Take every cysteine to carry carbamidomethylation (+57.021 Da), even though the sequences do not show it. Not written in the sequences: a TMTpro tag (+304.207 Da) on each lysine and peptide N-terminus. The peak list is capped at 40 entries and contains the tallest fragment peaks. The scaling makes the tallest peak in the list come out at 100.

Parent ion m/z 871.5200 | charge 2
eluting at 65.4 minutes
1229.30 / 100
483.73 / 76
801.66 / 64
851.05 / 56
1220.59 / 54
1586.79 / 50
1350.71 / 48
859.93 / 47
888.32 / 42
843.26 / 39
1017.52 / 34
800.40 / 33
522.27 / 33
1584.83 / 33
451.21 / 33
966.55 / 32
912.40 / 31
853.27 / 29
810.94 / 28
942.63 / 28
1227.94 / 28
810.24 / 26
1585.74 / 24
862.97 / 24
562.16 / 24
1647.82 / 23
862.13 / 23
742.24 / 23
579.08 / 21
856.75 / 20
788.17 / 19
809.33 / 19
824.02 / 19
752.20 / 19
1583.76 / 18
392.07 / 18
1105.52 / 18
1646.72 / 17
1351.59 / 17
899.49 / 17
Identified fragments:
y1 +K 451.21
y2 +A 522.27
y4 +YD 800.40
y5 +V 899.49
y9 1350.71
b1 +S 392.07
b6 942.63
b7 +Y 1105.52
b8 +D 1220.59
y9 iso1 1351.59
Peptide: SPQLLVYDAK
ID confidence: confident
PTMs: only the fixed ones
Elemental formula: C68[13C]14H134N14[15N]4O22
Theoretical neutral mass: 1741.0271 Da
Precursor error: -1.0 ppm
Share of listed intensity explained: 23%
Backbone bonds with an ion: 6 of 9
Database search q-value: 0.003
Neutral mass: 1741.025 Da
Order not shown by the fragments: P2-L5

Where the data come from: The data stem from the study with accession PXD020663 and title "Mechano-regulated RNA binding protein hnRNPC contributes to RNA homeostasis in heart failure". Organism(s): Homo sapiens. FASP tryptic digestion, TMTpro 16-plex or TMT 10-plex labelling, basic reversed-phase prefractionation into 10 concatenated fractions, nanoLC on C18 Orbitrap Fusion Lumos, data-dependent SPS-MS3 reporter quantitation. Digested with trypsin. Mass spectrometer Orbitrap Fusion Lumos, fragmentation CID. Fragments were measured at unit resolution, so match them within 0.5 m/z.